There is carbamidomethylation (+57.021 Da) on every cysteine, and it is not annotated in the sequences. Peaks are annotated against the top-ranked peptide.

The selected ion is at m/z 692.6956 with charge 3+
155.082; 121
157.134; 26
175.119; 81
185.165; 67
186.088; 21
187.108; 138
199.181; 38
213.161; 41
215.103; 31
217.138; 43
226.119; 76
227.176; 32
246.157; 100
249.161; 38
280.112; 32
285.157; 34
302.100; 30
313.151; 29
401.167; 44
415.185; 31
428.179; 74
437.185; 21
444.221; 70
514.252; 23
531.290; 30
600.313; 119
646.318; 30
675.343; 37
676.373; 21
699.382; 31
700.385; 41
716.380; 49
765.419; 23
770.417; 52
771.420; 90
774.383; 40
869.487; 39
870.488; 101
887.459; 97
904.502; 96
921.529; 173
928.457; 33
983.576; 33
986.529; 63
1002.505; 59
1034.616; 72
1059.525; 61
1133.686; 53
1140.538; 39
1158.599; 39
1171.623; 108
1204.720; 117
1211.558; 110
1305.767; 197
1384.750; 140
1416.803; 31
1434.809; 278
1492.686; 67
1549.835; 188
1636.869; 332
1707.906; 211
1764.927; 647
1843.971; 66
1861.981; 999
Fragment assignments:
175.119 → y1 +R
246.157 → y2 +A
921.529 → y8
1034.616 → y9 +L
1133.686 → y10 +V
1204.720 → y11 +A
1305.767 → y12 +T
1434.809 → y13 +E
1549.835 → y14 +D
1636.869 → y15 +S
1707.906 → y16 +A
1764.927 → y17 +G
1861.981 → y18 +P
215.103 → b2 +DV
904.502 → y8-NH3
1416.803 → y13-H2O
1843.971 → y18-H2O
187.108 → a2
155.082 → int. PG
185.165 → int. VL-CO
213.161 → int. VL
226.119 → int. PGA
313.151 → int. PGAS
428.179 → int. PGASD
Proposed peptides:
1. DVPGASDETAVLPPVRPEAR	secure, 99%
Modified residues: none | Chemical formula: C89H146N26O31 | Theoretical neutral mass: 2075.0647 Da | Bonds covered: 13 of 19 | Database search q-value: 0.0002 | Protein: Thymidylate kinase (tmk1, A0ABY3Z2K3) | Protein positions: 944-963 | Neutral mass: 2075.065 Da | Order not fixed by the main ion series: D1-V2, P13-E18

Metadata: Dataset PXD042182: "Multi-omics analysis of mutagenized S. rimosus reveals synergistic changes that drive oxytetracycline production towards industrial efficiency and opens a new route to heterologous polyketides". The sample derives from Streptomyces rimosus subsp. rimosus. The sample was digested using trypsin. The instrument in this experiment was Q Exactive HF. These are deconvoluted peaks, so an ion of higher charge, the precursor included, can appear at its 1+ m/z.